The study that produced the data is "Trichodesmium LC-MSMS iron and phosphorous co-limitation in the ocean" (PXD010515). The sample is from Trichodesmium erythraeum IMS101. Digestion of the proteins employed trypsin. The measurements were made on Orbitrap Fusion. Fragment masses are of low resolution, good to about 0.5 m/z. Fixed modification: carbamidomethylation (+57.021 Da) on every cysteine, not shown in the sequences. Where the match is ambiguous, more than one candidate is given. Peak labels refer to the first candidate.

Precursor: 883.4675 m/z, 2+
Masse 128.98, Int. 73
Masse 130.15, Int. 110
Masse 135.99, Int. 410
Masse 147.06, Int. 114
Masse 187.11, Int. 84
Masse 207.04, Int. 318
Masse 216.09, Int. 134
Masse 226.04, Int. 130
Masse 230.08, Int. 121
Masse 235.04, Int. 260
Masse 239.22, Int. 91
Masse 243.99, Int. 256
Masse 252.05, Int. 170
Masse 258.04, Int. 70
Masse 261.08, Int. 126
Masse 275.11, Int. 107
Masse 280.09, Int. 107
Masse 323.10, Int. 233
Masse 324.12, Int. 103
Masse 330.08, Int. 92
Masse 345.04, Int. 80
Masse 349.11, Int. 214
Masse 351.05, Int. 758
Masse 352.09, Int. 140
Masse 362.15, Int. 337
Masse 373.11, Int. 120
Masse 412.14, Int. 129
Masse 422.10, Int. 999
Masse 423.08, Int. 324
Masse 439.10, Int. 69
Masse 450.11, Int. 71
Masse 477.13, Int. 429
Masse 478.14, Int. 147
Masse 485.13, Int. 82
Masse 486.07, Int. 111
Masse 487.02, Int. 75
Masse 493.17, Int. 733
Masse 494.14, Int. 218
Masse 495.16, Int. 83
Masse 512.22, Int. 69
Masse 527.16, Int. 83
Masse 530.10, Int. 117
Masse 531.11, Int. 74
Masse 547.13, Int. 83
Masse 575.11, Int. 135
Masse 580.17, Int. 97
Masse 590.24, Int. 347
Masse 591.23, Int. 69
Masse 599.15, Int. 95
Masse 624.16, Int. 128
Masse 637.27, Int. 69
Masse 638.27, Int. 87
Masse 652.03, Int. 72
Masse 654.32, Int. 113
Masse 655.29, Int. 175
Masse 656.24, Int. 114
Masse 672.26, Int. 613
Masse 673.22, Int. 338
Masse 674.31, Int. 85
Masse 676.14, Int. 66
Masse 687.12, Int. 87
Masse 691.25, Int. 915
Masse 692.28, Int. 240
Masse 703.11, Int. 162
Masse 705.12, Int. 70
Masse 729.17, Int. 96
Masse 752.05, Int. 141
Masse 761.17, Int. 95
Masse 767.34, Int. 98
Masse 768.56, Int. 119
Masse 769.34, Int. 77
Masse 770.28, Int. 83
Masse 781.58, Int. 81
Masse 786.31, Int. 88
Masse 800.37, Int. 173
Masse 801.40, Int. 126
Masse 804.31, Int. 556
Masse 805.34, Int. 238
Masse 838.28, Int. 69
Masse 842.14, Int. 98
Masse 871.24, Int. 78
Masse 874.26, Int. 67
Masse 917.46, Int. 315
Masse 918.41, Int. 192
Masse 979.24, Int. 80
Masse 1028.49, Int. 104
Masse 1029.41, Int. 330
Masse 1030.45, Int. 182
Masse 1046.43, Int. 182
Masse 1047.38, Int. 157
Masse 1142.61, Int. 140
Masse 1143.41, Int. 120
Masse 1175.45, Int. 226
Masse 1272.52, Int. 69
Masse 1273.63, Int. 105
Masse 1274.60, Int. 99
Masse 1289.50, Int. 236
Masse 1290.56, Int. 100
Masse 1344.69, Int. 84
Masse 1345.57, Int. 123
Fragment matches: {"y1 +K": 147.06, "y2 +N": 261.08, "y5 +SNI": 575.11, "y6 +P": 672.26, "y7 +K": 800.37, "y9 +TQ": 1029.41, "y10 +L": 1142.61, "y11 +M": 1273.63, "y11²⁺": 637.27, "y12 +A": 1344.69, "b3 +[-17.0265]-QPA": 280.09, "b4 +A": 351.05, "b5 +A": 422.10, "b6 +A": 493.17, "b7 +M": 624.16, "b9 +LT": 838.28, "y1-H2O": 128.98, "y2-NH3": 243.99, "y6-NH3": 655.29, "a3": 252.05, "a4": 323.10, "parent-H2O²⁺": 874.26, "b4 isotope": 352.09, "b5 isotope": 423.08, "b6 isotope": 494.14, "y6 isotope": 673.22, "y9 isotope": 1030.45, "y11 isotope": 1274.60}
Candidate sequences:
* [-17.0265]-QPAAAAMLTQKPSNINK, confident
Mods: cyclisation to pyroglutamate on the N-terminus | Formula: C76H128N22O24S | Theoretical neutral mass: 1764.9193 Da | Precursor error: +0.7 ppm | Matched intensity: 39% | Backbone bonds with an ion: 12 of 16 | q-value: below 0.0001 | Source protein: Uncharacterized protein (Tery_4593, Q10W05) | Measured neutral mass: 1764.920 Da | Order not fixed by the main ion series: Q1-A3, S13-I15